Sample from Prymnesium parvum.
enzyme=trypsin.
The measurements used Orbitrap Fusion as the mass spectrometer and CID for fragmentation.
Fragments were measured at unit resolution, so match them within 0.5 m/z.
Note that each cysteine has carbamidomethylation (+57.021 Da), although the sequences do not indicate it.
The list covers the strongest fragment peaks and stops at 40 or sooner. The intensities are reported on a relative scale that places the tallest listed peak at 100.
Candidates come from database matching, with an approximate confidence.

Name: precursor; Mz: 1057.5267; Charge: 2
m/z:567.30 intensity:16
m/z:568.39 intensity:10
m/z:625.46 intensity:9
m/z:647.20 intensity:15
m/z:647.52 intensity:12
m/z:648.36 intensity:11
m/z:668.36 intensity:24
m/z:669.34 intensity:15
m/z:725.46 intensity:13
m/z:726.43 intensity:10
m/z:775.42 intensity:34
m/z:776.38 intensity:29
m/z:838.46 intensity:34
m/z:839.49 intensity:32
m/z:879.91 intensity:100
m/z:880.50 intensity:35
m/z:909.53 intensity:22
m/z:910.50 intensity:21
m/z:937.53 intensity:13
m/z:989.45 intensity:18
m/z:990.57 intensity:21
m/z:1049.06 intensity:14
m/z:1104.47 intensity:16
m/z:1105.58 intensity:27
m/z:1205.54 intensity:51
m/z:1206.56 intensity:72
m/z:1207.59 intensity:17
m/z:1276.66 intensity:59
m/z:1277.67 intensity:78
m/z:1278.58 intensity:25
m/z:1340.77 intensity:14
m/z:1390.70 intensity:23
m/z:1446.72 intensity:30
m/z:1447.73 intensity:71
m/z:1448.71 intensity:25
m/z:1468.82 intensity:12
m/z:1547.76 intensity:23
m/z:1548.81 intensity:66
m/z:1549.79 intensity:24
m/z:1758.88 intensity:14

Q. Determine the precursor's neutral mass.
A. It is 2113.039 Da, since (m/z − 1.00728) × 2 gives that value.

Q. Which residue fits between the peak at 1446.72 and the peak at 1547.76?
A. The step is 101.04; threonine (T) has residue mass 101.05 and matches it.

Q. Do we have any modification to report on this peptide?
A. None.

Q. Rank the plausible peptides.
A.
* AGIDPITGLATDDVQNCVVR, near certain, 99%

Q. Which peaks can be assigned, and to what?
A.
567.30 b6
647.20 y5
668.36 b7
725.46 b8
775.42 y6
838.46 b9
879.91 y16^2+
909.53 b10
989.45 y8
1104.47 y9
1205.54 y10
1276.66 y11
1446.72 y13
1547.76 y14

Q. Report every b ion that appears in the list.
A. b6, b7, b8, b9 and b10.

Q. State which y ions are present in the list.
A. y5, y6, y8, y9, y10, y11, y13, y14 and y16.

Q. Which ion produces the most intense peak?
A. m/z 879.91 is labelled y16^2+, which refers to the last 16 residues (PITGLATDDVQNCVVR), charge 2+.

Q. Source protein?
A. Fibronectin type-III domain-containing protein (AB1Y20_011442, A0AB34ILV7), residues 338 to 357.